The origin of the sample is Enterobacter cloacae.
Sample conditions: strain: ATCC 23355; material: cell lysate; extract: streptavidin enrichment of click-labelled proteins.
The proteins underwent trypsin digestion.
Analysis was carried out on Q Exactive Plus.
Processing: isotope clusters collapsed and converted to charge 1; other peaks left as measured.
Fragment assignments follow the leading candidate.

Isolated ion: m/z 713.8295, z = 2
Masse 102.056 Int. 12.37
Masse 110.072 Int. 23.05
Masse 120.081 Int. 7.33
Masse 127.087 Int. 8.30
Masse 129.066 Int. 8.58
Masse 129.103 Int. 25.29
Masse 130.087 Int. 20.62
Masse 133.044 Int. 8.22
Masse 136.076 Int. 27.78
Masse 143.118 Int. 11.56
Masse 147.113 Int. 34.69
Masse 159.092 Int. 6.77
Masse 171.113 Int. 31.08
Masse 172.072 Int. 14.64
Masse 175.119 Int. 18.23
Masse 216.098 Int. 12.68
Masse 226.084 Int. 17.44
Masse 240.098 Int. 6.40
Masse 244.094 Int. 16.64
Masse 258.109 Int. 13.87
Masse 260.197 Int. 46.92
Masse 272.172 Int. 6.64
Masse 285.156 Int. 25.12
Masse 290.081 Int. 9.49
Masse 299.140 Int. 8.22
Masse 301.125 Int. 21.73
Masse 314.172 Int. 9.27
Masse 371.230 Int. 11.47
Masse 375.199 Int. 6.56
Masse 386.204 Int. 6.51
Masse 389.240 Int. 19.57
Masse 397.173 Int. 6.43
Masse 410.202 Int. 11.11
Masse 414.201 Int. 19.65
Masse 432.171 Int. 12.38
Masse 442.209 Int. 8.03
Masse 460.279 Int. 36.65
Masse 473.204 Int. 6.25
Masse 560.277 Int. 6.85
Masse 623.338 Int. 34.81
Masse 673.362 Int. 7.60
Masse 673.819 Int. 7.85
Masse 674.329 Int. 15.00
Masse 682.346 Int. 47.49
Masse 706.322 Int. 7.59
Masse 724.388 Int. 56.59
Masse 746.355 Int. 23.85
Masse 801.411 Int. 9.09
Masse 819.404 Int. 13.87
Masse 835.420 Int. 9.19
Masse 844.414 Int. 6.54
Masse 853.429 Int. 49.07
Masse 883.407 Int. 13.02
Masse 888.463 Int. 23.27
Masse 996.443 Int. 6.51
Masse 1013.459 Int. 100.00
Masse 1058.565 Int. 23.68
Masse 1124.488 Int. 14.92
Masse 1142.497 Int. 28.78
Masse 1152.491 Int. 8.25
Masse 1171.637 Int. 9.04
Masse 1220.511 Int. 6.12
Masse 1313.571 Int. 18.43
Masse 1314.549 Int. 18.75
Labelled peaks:
| m/z | ion |
|---|---|
| 147.11 | y1 +K |
| 260.20 | y2 +L |
| 389.24 | y3 +E |
| 460.28 | y4 +A |
| 623.34 | y5 +Y |
| 724.39 | y6 +T |
| 853.43 | y7 +E |
| 1013.46 | y8 +C(+57.02) |
| 1142.50 | y9 +E |
| 1313.57 | y11 +GN |
| 171.11 | b2 +LG |
| 285.16 | b3 +N |
| 414.20 | b4 +E |
| 129.10 | y1-H2O |
| 130.09 | y1-NH3 |
| 371.23 | y3-H2O |
| 835.42 | y7-H2O |
| 996.44 | y8-NH3 |
| 1124.49 | y9-H2O |
| 397.17 | b4-NH3 |
| 143.12 | a2 |
| 386.20 | a4 |
| 172.07 | int GN |
| 216.10 | int NE-CO |
| 226.08 | int NE-H2O |
| 244.09 | int NE |
| 290.08 | int EC(+57.02) |
| 314.17 | int AEL |
| 102.06 | E immonium |
| 133.04 | C(cam) immonium |
| 136.08 | Y immonium |
Plausible peptides:
1) LGNEC(+57.02)ETYAELK [99%]
Precursor error: -0.1 ppm | Explained intensity: 64% | Order not shown by the fragments: none